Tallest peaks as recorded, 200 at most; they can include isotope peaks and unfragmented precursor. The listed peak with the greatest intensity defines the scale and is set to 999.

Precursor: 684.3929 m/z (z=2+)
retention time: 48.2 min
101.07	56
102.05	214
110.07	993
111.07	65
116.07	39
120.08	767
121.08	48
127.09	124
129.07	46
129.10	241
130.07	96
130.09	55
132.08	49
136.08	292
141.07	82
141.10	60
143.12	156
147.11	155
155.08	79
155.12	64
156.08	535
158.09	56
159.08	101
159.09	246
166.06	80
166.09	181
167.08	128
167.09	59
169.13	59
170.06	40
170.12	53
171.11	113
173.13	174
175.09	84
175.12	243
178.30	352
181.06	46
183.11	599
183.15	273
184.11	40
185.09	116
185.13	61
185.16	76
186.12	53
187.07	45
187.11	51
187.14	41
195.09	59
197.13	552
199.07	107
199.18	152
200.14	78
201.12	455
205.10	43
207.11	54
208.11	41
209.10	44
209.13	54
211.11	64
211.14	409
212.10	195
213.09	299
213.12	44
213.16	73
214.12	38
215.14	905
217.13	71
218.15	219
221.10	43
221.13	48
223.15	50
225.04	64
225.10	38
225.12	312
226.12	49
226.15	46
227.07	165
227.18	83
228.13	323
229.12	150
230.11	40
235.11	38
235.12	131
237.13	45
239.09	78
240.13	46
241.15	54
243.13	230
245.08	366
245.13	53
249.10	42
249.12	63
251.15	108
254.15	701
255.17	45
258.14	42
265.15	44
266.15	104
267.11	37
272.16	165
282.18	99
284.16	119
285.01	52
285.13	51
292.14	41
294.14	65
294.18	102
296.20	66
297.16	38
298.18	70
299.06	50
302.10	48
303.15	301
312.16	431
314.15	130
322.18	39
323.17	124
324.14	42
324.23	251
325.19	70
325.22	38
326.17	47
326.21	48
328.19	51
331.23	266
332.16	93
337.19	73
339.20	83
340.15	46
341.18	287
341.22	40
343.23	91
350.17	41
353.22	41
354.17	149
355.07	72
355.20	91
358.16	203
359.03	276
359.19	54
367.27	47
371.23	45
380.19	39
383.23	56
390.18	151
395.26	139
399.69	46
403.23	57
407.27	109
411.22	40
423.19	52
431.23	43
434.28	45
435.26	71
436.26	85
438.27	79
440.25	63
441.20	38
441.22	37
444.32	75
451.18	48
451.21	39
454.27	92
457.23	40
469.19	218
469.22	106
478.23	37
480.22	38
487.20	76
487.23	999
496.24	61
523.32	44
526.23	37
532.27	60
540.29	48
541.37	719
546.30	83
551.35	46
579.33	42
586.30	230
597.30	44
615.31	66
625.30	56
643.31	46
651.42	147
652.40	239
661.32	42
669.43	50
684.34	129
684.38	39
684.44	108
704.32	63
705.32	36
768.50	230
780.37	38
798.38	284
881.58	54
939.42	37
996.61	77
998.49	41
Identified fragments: y1 (147.11) | y2 (218.15) | y3 (331.23) | y4 (444.32) | y5 (541.37) | y6 (669.43) | y7 (768.50) | y8 (881.58) | y9 (996.61) | b2 (243.13) | b4 (487.20) | y1-H2O (129.10) | y1-NH3 (130.09) | y2-H2O (200.14) | y2-NH3 (201.12) | y6-NH3 (652.40) | b2-H2O (225.12) | b3-H2O (354.17) | b4-H2O (469.19) | a1 (102.05) | a2 (215.14) | int PII (324.23) | int VQP (325.19) | int DIV (328.19) | int QPI (339.20) | int LED-H2O (340.15) | int IVQ (341.22) | int LED (358.16) | int PIIA (395.26) | int IVQP (438.27) | int EDIV (457.23) | Imm-Q (101.07)
Proposed peptides:
#1 ELEDIVQPIIAK	99%
Modified residues: none
Molecular formula: C62H106N14O20
Monoisotopic mass: 1366.7708 Da
Precursor error: +0.3 ppm
Share of listed intensity explained: 24%
Cleavages seen: 10 of 11
Order not fixed by the main ion series: E1-L2

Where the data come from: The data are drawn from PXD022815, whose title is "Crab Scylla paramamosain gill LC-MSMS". The sample was prepared from Scylla paramamosain. Digest: trypsin. Precursors were fragmented using HCD; instrument: Orbitrap Fusion Lumos.